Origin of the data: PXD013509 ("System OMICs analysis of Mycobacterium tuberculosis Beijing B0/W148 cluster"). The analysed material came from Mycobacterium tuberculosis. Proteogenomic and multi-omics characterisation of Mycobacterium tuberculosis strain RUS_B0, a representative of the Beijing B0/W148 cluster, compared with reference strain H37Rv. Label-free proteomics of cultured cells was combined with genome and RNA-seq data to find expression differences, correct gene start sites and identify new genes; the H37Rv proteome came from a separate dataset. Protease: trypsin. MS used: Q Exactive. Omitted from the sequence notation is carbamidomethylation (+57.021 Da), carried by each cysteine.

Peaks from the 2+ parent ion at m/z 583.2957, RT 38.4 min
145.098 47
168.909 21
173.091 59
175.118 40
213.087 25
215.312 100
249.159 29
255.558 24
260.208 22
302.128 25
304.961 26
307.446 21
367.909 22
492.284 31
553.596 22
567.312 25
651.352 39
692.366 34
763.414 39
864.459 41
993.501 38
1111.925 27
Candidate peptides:
1. TAETAAEFGLR (99%)
PTMs: none | Formula: C50H80N14O18 | Theoretical neutral mass: 1164.5775 Da | Precursor error: -0.6 ppm | Bond coverage: 6 of 10 | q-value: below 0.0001 | Precursor neutral mass: 1164.577 Da
Identified fragments:
145.098,a2
173.091,b2
175.118,y1
492.284,y4
692.366,y6
763.414,y7
864.459,y8
993.501,y9